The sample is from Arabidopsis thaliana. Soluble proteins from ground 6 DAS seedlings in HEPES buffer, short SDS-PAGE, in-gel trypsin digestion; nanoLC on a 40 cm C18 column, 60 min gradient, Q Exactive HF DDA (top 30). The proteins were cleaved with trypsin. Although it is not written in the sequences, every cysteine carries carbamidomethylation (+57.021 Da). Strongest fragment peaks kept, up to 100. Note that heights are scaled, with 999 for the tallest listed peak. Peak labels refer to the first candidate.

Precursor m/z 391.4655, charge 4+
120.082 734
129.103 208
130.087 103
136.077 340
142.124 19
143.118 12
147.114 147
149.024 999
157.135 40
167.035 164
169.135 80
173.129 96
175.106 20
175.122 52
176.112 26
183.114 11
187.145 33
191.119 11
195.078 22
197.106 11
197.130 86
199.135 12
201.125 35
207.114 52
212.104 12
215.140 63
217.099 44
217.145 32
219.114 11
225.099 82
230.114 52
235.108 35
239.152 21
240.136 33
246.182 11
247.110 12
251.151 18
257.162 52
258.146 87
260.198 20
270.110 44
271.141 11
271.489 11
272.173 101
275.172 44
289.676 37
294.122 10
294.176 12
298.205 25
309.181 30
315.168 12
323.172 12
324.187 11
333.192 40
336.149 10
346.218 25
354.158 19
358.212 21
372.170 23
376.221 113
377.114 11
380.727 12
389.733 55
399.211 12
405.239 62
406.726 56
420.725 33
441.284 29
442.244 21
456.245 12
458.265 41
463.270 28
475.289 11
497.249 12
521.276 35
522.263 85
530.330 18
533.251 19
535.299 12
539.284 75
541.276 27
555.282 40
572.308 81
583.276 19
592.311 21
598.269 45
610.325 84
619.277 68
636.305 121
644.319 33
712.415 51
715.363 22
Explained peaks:
| m/z | ion |
|---|---|
| 120.082 | Imm-F |
| 136.077 | Imm-Y |
| 129.103 | y1-H2O |
| 147.114 | y1 |
| 376.221 | y3 |
| 130.087 | y1-NH3 |
| 258.146 | y2-NH3 |
| 522.263 | y4-NH3 |
| 610.325 | y5 |
| 539.284 | y4 |
| 257.162 | y2-H2O |
| 207.114 | a2 |
| 275.172 | y2 |
| 217.099 | b2-H2O |
| 235.108 | b2 |
| 521.276 | y4-H2O |
| 420.725 | b8^2 |
| 644.319 | b6 |
| 372.170 | b3 |
| 592.311 | y5-H2O |
| 358.212 | y3-H2O |
| 354.158 | b3-H2O |
Sequence: FSHSGKPVIAYTQK, probability 99%
Formula: C72H111N19O20 | Calculated mass: 1561.8253 Da | Bonds covered: 9 of 13 | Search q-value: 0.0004 | Neutral mass: 1561.833 Da | Order taken from the database: F1-S2, S4-K6, P7-V8